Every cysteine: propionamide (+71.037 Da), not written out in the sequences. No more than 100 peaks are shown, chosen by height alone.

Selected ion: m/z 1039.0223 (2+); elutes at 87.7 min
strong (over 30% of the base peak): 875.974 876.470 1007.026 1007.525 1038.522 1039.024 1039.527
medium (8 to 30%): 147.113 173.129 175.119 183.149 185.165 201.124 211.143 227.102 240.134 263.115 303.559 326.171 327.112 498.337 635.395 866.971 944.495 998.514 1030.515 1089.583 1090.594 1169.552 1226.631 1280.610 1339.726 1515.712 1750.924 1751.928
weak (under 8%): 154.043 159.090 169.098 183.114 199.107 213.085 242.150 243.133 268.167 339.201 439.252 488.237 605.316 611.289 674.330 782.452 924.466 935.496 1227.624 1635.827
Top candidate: (+42.01)-M(+15.99)HPQSVLHSGYFHPLLR, very strong, 99%
Modified residues: acetylation on the N-terminus and oxidation on M1
Error: -3.0 ppm
Order not fixed by the main ion series: P3-V6, S9-Y11, P14-L16
Identified fragments:
175.119	y1+
263.115	b2-CH4SO+
327.112	b2+
498.337	y4+
605.316	y10-NH3++
635.395	y5+
782.452	y6+
866.971	y15-H2O++
875.974	y15++
876.470	y15++ 13C
924.466	b8-CH4SO+
935.496	y16-H2O++
944.495	y16++
1007.026	precursor-CH4SO++
1007.525	precursor-CH4SO++ 13C
1030.515	precursor-NH3++
1039.024	precursor++
1039.527	precursor++ 13C
1089.583	y9+
1090.594	y9+ 13C
1226.631	y10+
1339.726	y11+
1515.712	b13-CH4SO+
1750.924	y15+
1751.928	y15+ 13C

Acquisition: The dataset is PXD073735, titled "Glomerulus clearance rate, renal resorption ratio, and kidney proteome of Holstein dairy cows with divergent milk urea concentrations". organism=Bos taurus. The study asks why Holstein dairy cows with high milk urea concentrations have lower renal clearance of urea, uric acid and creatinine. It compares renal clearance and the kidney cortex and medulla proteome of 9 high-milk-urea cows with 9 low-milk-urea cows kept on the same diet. Conditions of this sample: strain: German Holstein; material: kidney cortex and medulla; medium: total mixed ration, 15% crude protein. The proteins underwent trypsin digestion. MS instrument: Q Exactive HF.